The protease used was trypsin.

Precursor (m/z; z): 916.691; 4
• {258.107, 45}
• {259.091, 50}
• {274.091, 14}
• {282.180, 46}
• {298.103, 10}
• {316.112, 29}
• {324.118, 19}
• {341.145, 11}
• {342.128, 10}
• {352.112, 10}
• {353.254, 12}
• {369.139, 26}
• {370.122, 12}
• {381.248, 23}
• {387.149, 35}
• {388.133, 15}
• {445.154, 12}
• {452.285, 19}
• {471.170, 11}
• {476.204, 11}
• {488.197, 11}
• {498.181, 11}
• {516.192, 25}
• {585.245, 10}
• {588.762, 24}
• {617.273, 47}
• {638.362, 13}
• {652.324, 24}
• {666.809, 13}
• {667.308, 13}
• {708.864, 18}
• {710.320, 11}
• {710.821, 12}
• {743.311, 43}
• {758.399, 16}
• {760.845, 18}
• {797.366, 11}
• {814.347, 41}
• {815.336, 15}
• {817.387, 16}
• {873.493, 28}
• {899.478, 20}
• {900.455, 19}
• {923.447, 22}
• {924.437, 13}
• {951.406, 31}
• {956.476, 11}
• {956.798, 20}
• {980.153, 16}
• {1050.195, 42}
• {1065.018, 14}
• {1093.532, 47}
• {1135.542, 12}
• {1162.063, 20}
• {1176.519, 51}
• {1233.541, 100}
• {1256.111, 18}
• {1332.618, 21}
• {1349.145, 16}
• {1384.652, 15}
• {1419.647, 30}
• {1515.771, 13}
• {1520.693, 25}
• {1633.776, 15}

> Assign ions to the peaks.
b3 = 258.107 | internal-EE = 259.091 | internal-PLA = 282.180 | internal-GEE-18 = 298.103 | internal-GEE = 316.112 | internal-GPAD = 341.145 | b4-18 = 369.139 | internal-EEE-18 = 370.122 | internal-PLAV = 381.248 | b4 = 387.149 | internal-EEE = 388.133 | internal-GEEE = 445.154 | internal-PLAVA = 452.285 | y8^2+ = 476.204 | a5 = 488.197 | b5-18 = 498.181 | b5 = 516.192 | y4 = 585.245 | y10^2+ = 588.762 | y11^2+ = 617.273 | internal-PLAVAW = 638.362 | y12^2+ = 666.809 | y12^2+ 13C = 667.308 | y13^2+ = 710.320 | y13^2+ 13C = 710.821 | y6 = 743.311 | y14^2+ = 760.845 | b8 = 797.366 | y7 = 814.347 | y15^2+ = 817.387 | y26^3+ = 923.447 | y8 = 951.406 | y27^3+ = 956.476 | y28^3+ = 980.153 | y30^3+ = 1050.195 | y20^2+ = 1065.018 | y21^2+ = 1093.532 | b11-18 = 1135.542 | y22^2+ = 1162.063 | y10 = 1176.519 | y11 = 1233.541 | y24^2+ = 1256.111 | y12 = 1332.618 | y25^2+ = 1349.145 | y26^2+ = 1384.652 | y13 = 1419.647 | y14 = 1520.693 | y15 = 1633.776

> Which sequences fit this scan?
AGEEEPLAVAWSTHGPADLVLTSVGPQHAGTYSC[Carbamidomethyl]R
Estimated probability: 99%
Close rivals: none

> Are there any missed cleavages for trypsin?
Zero.